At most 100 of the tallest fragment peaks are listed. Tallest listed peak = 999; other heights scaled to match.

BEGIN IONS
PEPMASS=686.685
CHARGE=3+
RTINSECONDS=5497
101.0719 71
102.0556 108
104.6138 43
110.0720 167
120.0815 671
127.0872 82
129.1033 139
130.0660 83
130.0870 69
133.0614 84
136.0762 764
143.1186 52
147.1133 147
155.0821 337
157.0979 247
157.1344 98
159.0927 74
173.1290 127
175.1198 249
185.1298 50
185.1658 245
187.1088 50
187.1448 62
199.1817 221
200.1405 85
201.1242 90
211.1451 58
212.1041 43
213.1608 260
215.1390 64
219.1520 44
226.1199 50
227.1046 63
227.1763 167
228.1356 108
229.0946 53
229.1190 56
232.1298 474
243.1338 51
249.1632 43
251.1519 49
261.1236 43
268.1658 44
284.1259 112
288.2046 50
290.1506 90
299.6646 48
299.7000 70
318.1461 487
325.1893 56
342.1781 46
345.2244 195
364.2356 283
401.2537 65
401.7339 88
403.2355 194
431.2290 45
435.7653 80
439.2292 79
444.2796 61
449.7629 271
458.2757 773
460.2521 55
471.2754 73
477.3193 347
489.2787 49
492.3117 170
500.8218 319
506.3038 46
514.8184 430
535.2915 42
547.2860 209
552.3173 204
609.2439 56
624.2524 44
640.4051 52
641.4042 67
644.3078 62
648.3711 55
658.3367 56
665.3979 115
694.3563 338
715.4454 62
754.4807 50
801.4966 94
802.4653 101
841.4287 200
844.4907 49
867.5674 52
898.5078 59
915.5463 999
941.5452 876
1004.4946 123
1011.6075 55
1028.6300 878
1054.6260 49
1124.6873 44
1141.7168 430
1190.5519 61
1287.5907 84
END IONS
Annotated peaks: 136.0762: imm Y, 120.0815: imm F, 694.3563: y6, 175.1198: y1, 199.1817: a2, 547.2860: y5, 841.4287: y7, 345.2244: y3, 227.1763: b2, 1004.4946: y8, 284.1259: internal PGE, 102.0556: imm E, 644.3078: y11(2+), 1190.5519: y10, 460.2521: y4, 226.1199: internal APG, 288.2046: y2
Candidate: LLAATTEAPGEYFFSDGIR
ID confidence: firm, 99%
Formula: C94H140N22O30
Share of listed intensity explained: 22%
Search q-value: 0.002
Protein match: Inosine-5'-monophosphate dehydrogenase 2 (IMPDH2, P12268)
Taxon: Homo sapiens
Measured neutral mass: 2057.033 Da

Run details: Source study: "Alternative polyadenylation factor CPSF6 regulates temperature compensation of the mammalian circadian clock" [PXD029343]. This sample is of Homo sapiens origin. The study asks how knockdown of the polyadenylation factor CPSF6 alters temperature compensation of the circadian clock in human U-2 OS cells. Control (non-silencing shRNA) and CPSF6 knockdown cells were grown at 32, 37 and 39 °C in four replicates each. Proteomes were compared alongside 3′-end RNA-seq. Recorded for this sample: strain: U-2 OS; material: cells. The peptides come from proteins digested with trypsin. Instrument = Q Exactive HF; fragmentation = HCD.